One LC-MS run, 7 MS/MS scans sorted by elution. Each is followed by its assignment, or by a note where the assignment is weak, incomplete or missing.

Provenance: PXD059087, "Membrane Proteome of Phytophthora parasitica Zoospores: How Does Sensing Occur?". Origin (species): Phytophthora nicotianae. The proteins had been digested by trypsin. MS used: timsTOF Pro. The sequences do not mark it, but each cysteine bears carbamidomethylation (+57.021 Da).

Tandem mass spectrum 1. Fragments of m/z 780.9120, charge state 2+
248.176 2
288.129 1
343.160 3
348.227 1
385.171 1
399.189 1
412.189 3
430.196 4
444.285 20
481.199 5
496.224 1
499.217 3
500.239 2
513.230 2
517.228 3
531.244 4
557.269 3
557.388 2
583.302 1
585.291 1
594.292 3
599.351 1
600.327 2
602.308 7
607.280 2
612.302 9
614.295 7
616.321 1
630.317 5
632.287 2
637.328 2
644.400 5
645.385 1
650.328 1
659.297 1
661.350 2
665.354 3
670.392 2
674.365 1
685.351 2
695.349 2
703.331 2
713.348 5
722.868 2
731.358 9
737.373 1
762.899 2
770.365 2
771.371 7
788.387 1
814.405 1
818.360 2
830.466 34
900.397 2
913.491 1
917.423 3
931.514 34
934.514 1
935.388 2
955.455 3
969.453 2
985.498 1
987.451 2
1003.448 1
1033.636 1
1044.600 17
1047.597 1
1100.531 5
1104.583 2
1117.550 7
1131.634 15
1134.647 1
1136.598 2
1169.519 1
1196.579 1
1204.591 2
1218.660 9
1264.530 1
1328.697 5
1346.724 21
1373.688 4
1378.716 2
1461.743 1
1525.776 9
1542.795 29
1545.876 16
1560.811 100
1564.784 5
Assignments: 444.285 y4, 644.400 y6, 830.466 y8, 931.514 y9, 1044.600 y10, 1131.634 y11, 1218.660 y12, 1346.724 y13, 1461.743 y14, 343.160 b3, 430.196 b4, 517.228 b5, 630.317 b6, 731.358 b7, 788.387 b8, 917.423 b9, 1117.550 b11, 913.491 y9-H2O, 1328.697 y13-H2O, 665.354 y13-NH3++, 722.868 y14-NH3++, 412.189 b4-H2O, 499.217 b5-H2O, 612.302 b6-H2O, 713.348 b7-H2O, 770.365 b8-H2O, 900.397 b9-NH3, 1100.531 b11-NH3, 1196.579 b12-H2O, 1560.811 parent
Peptide: VDQSSLTGESLPVTK (firm, 99%)
Mods: none; Mass error: +3.3 ppm

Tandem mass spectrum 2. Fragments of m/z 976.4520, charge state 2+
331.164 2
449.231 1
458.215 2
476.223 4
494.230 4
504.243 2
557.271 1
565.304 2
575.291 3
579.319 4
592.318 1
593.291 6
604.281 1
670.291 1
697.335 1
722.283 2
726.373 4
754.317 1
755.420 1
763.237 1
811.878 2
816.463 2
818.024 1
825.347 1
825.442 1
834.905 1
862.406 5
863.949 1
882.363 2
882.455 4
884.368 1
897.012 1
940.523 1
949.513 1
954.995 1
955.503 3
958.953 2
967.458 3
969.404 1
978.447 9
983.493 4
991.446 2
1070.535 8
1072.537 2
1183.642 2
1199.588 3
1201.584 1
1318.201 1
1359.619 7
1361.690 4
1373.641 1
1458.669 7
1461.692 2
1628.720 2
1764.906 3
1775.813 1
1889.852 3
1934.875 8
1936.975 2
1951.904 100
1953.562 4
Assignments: 726.373 y6, 825.442 y7, 882.455 y8, 983.493 y9, 1070.535 y10, 1199.588 y11, 1359.619 y12, 1458.669 y13, 331.164 b4, 494.230 b5, 593.291 b6, 882.363 b8, 969.404 b9, 1775.813 y16-H2O, 476.223 b5-H2O, 575.291 b6-H2O, 565.304 a6, 967.458 parent-H2O++, 1951.904 parent
Peptide: ASATYVCESTGVFTTTEK (firm, 99%)
Mods: only the fixed ones; Mass error: +0.7 ppm; Source protein: Glyceraldehyde-3-phosphate dehydrogenase (AM588_10008980, A0A0W8DUZ4)

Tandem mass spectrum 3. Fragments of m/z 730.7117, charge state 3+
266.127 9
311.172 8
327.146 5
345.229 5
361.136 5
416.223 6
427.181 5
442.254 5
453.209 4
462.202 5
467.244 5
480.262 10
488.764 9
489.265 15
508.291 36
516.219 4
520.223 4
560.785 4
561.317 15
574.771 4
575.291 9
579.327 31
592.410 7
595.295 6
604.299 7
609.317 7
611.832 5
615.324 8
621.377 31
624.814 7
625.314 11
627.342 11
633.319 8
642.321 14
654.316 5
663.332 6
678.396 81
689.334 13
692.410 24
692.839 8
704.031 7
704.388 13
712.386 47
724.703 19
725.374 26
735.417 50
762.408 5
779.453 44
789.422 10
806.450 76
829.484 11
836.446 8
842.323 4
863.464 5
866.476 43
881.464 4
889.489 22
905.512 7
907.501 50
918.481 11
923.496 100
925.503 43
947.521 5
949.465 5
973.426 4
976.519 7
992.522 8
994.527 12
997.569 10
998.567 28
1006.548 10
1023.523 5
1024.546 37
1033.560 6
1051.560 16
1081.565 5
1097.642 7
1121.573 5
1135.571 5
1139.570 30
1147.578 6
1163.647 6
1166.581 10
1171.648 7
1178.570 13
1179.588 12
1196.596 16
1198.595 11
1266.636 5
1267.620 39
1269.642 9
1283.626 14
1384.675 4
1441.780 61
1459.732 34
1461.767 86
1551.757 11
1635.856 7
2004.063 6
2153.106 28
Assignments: 345.229 y3, 508.291 y4, 621.377 y5, 692.410 y6, 779.453 y7, 866.476 y8, 923.496 y9, 1024.546 y10, 1139.570 y11, 1196.596 y12, 1283.626 y13, 642.321 y13++, 1384.675 y14, 692.839 y14++, 266.127 b2, 480.262 b4, 579.327 b5, 678.396 b6, 735.417 b7, 806.450 b8, 907.501 b9, 994.527 b10, 1051.560 b11, 1166.581 b12, 1267.620 b13, 762.408 y7-NH3, 1006.548 y10-H2O, 1121.573 y11-H2O, 1178.570 y12-H2O, 633.319 y13-H2O++, 561.317 b5-H2O, 789.422 b8-NH3, 889.489 b9-H2O, 976.519 b10-H2O, 488.764 b10-H2O++, 489.265 b10-NH3++, 1033.560 b11-H2O, 575.291 b12-NH3++, 625.314 b13-H2O++, 654.316 b14-NH3++, 1551.757 b17-H2O, 724.703 parent-H2O+++, 361.136 int. TSGD
Peptide: HQITVVGATSGDTGSSAIYGLR (firm, 99%)
Mods: none; Mass error: +2.6 ppm; Source protein: Necrosis inducing protein NPP1 type (AM587_10006064, W2HPT2)

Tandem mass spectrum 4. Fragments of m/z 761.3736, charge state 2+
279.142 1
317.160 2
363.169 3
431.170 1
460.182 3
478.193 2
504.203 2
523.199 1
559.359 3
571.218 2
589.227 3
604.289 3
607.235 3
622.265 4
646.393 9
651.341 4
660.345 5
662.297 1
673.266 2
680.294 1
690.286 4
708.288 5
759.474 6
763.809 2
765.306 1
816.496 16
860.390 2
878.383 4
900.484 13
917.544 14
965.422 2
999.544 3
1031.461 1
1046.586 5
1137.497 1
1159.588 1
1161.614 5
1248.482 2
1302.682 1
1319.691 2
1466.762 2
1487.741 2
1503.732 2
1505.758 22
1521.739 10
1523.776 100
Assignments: 900.484 y8, 999.544 y9, 1159.588 y10, 363.169 b4, 523.199 b5, 622.265 b6, 1521.739 parent
Peptide: FGSACVPLDEALSR (tentative, 60%)

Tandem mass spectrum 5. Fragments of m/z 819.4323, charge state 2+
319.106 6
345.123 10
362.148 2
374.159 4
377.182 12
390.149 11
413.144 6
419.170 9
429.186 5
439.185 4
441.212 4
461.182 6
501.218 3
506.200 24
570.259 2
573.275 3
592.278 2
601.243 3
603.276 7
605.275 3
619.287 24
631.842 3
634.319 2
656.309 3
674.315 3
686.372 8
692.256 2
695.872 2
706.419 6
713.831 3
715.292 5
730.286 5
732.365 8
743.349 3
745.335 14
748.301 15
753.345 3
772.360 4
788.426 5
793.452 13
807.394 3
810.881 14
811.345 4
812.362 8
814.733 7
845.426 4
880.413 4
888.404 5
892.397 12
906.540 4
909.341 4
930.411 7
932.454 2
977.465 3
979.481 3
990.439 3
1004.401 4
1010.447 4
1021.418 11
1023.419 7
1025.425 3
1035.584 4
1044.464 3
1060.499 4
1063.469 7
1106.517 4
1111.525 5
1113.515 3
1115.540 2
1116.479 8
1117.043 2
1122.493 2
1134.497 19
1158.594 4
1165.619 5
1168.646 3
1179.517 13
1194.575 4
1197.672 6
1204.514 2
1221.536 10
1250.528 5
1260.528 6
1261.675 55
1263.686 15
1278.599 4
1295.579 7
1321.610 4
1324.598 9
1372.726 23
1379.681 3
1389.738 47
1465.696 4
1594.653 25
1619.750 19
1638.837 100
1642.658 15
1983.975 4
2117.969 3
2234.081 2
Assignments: 706.419 y6, 793.452 y7, 906.540 y8, 1035.584 y9, 1261.675 y11, 1389.738 y12, 377.182 b3, 603.276 b5, 932.454 b8, 1197.672 y11-CH4SO, 1372.726 y12-NH3, 686.372 y12-H2O++, 715.292 b6-NH3
Peptide: TFQPEEISSM[Oxidation]VLIK (good, 90%)
Mods: oxidation on M10; Mass error: +7.2 ppm

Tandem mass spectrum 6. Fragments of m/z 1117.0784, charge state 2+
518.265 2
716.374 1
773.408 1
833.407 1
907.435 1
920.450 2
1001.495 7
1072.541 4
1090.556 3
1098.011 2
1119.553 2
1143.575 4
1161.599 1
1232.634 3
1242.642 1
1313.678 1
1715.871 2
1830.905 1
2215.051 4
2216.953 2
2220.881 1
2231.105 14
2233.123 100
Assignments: 833.407 y9, 1001.495 y11, 1072.541 y12, 1143.575 y13, 1242.642 y14, 1313.678 y15, 1715.871 y19, 1830.905 y20, 518.265 b5, 920.450 b9, 1090.556 b11, 1161.599 b12, 1232.634 b13, 907.435 y20-NH3++, 2233.123 parent
Peptide: AFLADPSAFAVAAPAGGAAATEEK (good, 90%)
Mods: none; Mass error: +16.1 ppm; Source protein: 60S acidic ribosomal protein P0 (AM587_10017793, W2GXL1)

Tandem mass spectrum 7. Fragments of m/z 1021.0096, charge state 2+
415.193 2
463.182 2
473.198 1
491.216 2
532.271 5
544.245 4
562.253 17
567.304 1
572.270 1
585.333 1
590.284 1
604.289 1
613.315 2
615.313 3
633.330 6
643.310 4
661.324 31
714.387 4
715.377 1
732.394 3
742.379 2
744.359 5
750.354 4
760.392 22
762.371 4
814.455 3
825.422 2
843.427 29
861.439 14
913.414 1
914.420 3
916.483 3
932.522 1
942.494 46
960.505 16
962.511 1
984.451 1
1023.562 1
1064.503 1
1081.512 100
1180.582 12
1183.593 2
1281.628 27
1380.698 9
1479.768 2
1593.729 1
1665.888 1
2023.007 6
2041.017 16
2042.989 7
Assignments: 750.354 y6, 913.414 y7, 984.451 y8, 1081.512 y9, 1180.582 y10, 1281.628 y11, 1380.698 y12, 1479.768 y13, 491.216 b4, 562.253 b5, 661.324 b6, 760.392 b7, 861.439 b8, 960.505 b9, 544.245 b5-H2O, 643.310 b6-H2O, 742.379 b7-H2O, 843.427 b8-H2O, 942.494 b9-H2O, 633.330 a6, 732.394 a7, 2041.017 parent
Peptide: EVFDAVVTVPAYFNDAQR (firm, 99%)
Mods: none; Mass error: +4.6 ppm